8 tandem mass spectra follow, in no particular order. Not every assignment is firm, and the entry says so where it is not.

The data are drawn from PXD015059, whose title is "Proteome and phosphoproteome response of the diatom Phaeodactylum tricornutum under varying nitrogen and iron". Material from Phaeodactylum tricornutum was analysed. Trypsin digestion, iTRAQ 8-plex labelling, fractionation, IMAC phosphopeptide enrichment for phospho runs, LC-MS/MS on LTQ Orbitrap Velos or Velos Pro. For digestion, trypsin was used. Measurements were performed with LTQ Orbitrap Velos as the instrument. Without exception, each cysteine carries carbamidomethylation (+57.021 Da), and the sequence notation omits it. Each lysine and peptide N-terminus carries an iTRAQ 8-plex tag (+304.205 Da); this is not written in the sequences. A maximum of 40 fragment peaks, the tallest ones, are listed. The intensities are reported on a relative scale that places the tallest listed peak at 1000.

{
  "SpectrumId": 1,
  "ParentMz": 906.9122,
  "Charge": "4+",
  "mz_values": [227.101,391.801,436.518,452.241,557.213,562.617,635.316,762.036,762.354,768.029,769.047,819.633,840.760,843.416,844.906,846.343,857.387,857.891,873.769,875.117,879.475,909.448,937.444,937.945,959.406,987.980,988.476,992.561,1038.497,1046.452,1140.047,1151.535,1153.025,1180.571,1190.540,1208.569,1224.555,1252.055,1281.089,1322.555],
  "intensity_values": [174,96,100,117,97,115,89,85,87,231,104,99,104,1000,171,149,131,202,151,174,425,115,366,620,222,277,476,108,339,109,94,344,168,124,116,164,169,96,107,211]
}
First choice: M(ox)TS(ph)GSLSGSGGPETTGMPAGESDHLPSHGVLNR selected as M+1
Estimated probability: 0.50
Runners-up: M(ox)T(ph)SGSLSGSGGPETTGMPAGESDHLPSHGVLNR selected as M+1, probability 0.25; M(ox)TSGS(ph)LSGSGGPETTGMPAGESDHLPSHGVLNR selected as M+1, probability 0.10
Annotated peaks, assuming the first: 227.101 internal PE | 452.241 b1 | 562.617 y16^3+ | 768.029 y22^3+ | 843.416 y16^2+ | 846.343 b5-H2O | 879.475 y8 | 937.444 y18^2+ | 937.945 y18^2+ iso1 | 959.406 b6-H2O | 987.980 y19^2+ | 988.476 y19^2+ iso1 | 992.561 y9 | 1038.497 y20^2+ | 1046.452 b7-H2O | 1151.535 y22^2+ | 1208.569 y24^2+ | 1322.555 b11

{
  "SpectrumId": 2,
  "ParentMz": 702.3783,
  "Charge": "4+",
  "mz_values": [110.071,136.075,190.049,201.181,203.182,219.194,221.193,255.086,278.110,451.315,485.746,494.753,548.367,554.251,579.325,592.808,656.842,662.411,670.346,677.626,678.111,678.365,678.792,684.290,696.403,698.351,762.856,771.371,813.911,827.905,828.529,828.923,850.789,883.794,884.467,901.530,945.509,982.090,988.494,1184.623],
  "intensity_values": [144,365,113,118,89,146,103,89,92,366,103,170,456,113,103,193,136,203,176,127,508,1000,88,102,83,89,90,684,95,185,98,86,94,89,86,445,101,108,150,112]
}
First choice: AHGTSETPVQNDLLYNVNPK selected as M+1
Estimated probability: 0.80
Runners-up: AHGTSETPVQNDLLYN(deam)VNPK, probability 0.10
Annotated peaks, assuming the first: 110.071 H immonium | 136.075 Y immonium | 278.110 internal YN | 451.315 y1 | 485.746 b7-H2O^2+ | 494.753 b7^2+ | 548.367 y2 | 554.251 internal PVQND | 592.808 b9^2+ | 656.842 b10^2+ | 662.411 y3 | 762.856 b12-NH3^2+ | 771.371 b12^2+ | 827.905 b13^2+ | 884.467 b14^2+ | 988.494 b7 | 1184.623 b9

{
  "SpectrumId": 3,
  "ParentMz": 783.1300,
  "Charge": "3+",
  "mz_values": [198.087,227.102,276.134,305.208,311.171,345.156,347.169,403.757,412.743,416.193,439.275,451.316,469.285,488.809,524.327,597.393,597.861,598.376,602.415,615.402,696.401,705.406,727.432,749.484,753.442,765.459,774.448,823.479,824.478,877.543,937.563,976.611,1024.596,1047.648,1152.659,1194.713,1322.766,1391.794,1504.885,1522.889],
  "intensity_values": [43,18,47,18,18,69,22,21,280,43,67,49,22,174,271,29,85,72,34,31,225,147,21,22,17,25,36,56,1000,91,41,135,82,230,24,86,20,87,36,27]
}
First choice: LAIFGAVAFQSIPEFK selected as M+1
Estimated probability: 0.99
Order taken from the database: L1-I3, G5-A6, E14-F15
Annotated peaks: 227.102 internal PE | 276.134 internal FQ | 347.169 internal AFQ | 412.743 y4^2+ | 451.316 y1 | 469.285 y5^2+ | 602.415 b3 | 727.432 y3 | 749.484 b4 | 824.478 y4 | 877.543 b6 | 937.563 y5 | 976.611 b7 | 1024.596 y6 | 1047.648 b8 | 1152.659 y7 | 1194.713 b9 | 1322.766 b10 | 1391.794 b11-H2O | 1504.885 b12-H2O | 1522.889 b12

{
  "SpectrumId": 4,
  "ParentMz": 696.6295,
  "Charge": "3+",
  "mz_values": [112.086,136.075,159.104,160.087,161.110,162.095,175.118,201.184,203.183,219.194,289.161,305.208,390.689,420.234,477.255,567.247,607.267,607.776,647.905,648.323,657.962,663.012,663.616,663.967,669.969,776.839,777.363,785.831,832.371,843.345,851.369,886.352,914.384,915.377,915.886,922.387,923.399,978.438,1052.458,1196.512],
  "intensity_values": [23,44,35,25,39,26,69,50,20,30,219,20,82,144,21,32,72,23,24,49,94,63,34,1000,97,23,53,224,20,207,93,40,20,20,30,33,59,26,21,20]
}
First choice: DGGGGQ(deam)S(ph)GGYSGRYDGGR
Estimated probability: 0.90
Order taken from the database: S7-S11, G12-R13, Y14-D15
Annotated peaks: 112.086 R-NH3 immonium | 136.075 Y immonium | 175.118 y1 | 289.161 y3 | 305.208 intact tag | 390.689 y7^2+ | 420.234 b1 | 477.255 b2 | 567.247 y5 | 607.267 y12-H3PO4^2+ | 648.323 b5 | 663.967 precursor-H3PO4^3+ | 777.363 b6 | 785.831 y17-H3PO4^2+ | 851.369 b15-H3PO4^2+

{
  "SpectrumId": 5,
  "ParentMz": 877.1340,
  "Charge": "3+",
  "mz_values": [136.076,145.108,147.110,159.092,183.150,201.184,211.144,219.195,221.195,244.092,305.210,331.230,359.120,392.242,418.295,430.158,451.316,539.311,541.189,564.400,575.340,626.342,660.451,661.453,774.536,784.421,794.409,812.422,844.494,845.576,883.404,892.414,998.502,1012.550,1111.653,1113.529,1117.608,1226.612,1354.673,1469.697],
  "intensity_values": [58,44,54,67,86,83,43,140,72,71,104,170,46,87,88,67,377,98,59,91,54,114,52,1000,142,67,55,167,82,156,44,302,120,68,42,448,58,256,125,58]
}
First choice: SFSWWDIQDENAALPIK selected as M+1
Estimated probability: 0.98
Order taken from the database: E10-A12
Annotated peaks: 159.092 W immonium | 183.150 internal LP-CO | 211.144 internal LP | 244.092 internal QD | 305.210 intact tag | 331.230 y3^2+ | 359.120 internal DEN | 392.242 b1 | 430.158 internal DENA | 451.316 y1 | 539.311 b2 | 564.400 y2 | 626.342 b3 | 661.453 y3 | 774.536 y4 | 794.409 b4-H2O | 812.422 b4 | 845.576 y5 | 998.502 b5 | 1113.529 b6 | 1226.612 b7 | 1354.673 b8 | 1469.697 b9

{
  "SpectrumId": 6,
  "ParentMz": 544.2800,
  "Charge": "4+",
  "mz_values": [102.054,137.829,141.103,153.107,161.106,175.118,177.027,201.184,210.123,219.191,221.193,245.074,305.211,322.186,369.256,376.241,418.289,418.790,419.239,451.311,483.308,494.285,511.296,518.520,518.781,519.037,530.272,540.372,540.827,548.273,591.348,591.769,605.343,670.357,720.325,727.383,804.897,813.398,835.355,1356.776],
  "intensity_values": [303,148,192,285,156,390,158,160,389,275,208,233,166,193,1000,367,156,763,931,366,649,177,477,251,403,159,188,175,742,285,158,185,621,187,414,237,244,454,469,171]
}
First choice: KVEDEEDGDEPFR selected as M+1
Estimated probability: 0.99
Order taken from the database: G8-D9
Annotated peaks: 102.054 E immonium | 175.118 y1 | 210.123 y3^2+ | 245.074 internal ED | 305.211 intact tag | 322.186 y2 | 369.256 b1^2+ | 418.790 b2^2+ | 419.239 y3 | 483.308 b3^2+ | 530.272 y4-H2O | 540.827 b4^2+ | 548.273 y4 | 605.343 b5^2+ | 720.325 y6 | 727.383 b7^2+ | 804.897 b9-NH3^2+ | 813.398 b9^2+ | 835.355 y7

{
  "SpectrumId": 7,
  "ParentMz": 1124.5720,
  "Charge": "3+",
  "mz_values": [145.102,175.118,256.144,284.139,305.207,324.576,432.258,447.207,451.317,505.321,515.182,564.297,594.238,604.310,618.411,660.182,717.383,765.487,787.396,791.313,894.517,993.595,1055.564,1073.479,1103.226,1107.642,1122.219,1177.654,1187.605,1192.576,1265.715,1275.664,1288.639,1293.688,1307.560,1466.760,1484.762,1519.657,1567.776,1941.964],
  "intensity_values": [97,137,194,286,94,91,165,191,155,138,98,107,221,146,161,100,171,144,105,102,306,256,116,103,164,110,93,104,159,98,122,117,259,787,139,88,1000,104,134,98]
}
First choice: TVIFEVNGEPWYM(ox)PVTDQNLLGDSAVR selected as M+1
Estimated probability: 0.85
Runners-up: TVIFEVNGEPW(ox)YMPVTDQNLLGDSAVR selected as M+1, probability 0.10
Order taken from the database: T1-V2, G8-E9, P10-M13, P14-V15, D17-L20, G22-D23, S24-V26
Annotated peaks, assuming the first: 175.118 y1 | 256.144 internal PW-CO | 284.139 internal PW | 432.258 y4 | 505.321 b2 | 594.238 internal PWYM(ox) | 604.310 y6 | 618.411 b3 | 717.383 y7 | 765.487 b4 | 894.517 b5 | 993.595 b6 | 1055.564 y10-NH3 | 1107.642 b7 | 1187.605 y11 | 1275.664 b9-H2O | 1288.639 y12 | 1293.688 b9 | 1466.760 y14-H2O | 1484.762 y14

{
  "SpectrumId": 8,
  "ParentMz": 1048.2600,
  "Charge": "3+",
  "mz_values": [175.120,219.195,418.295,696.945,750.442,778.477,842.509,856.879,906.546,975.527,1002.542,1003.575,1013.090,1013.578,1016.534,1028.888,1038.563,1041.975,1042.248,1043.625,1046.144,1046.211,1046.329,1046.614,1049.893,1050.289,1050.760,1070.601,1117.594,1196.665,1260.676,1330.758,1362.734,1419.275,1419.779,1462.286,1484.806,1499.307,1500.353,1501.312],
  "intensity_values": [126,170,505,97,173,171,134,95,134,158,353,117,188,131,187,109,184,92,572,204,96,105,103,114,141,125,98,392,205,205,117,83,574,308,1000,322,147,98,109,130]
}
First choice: IGFQPIKYQQNVDGSNTLILER selected as M+1
Estimated probability: 0.99
Order taken from the database: G2-F3, P5-K7, N11-V12, G14-L20
Annotated peaks: 175.120 y1 | 418.295 b1 | 696.945 b7^2+ | 750.442 b4 | 778.477 b8^2+ | 842.509 b9^2+ | 906.546 b10^2+ | 1002.542 y9 | 1013.090 b12^2+ | 1042.248 precursor-NH3^3+ | 1070.601 b13^2+ | 1117.594 y10 | 1196.665 y18^2+ | 1260.676 y19^2+ | 1362.734 y21^2+ | 1419.779 b20^2+